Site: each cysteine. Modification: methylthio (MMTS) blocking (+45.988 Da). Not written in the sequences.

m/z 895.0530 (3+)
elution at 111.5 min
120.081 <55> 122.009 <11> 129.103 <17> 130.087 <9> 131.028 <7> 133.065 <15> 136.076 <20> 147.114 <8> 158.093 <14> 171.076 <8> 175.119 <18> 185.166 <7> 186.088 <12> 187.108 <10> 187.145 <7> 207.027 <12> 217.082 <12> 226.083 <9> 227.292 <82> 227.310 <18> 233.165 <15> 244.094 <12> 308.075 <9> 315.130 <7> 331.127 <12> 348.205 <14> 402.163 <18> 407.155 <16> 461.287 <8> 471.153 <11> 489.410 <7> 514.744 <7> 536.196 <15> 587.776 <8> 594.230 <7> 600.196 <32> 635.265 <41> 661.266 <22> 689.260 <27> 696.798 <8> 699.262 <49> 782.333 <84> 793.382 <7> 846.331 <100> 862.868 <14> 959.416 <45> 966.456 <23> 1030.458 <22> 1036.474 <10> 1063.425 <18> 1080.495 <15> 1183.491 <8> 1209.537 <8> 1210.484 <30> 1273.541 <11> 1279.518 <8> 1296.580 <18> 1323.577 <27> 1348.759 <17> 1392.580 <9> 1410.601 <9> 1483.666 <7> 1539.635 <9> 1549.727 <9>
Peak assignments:
- 175.119: y1+ +R
- 471.153: y3+ +M[Oxidation]C
- 600.196: y4+ +E
- 699.262: y5+ +V
- 846.331: y6+ +F
- 959.416: y7+ +L
- 1030.458: y8+ +A
- 1273.541: y10+ +EN
- 207.027: b2+ +GC
- 308.075: b3+ +T
- 689.260: b6+ +MLH
- 1063.425: b10+
- 1210.484: b11+ +F
- 1323.577: b12+ +L
- 1410.601: b13+ +S
- 1539.635: b14+ +E
- 862.868: b16++ +NA
- 158.093: y1-NH3+
- 407.155: y3-CH4SO+
- 536.196: y4-CH4SO+
- 635.265: y5-CH4SO+
- 782.333: y6-CH4SO+
- 966.456: y8-CH4SO+
- 1080.495: y9-CH4SO+
- 1209.537: y10-CH4SO+
- 1296.580: y11-CH4SO+
- 1392.580: b13-H2O+
- 696.798: b13-H2O++
- 661.266: a6+
- 186.088: int(NA)
- 217.082: int(SE)
- 226.083: int(EN-H2O)
- 244.094: int(EN)
- 315.130: int(ENA)
- 331.127: int(SEN)
- 348.205: int(LHP)
- 402.163: int(SENA)
- 120.081: imm. F
- 136.076: imm. Y
ID: GCTMLHPGYGFLSENALFVEM[Oxidation]CR
Certainty: 90%
Matched intensity: 74%
Bonds covered: 15 of 22
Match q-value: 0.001
Neutral mass: 2682.137 Da
Order taken from the database: G1-C2, M4-H6, P7-G10, M21-C22

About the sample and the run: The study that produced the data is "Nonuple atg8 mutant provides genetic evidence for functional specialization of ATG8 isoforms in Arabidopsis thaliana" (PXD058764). Source organism: Arabidopsis thaliana. Conditions of this sample: strain: Col-0; material: seedlings, 7-day-old; extract: streptavidin pull-down of biotinylated proteins, on-bead trypsin digest. The proteins had been digested by trypsin. MS2 spectra: HCD, acquired on Orbitrap Exploris 480.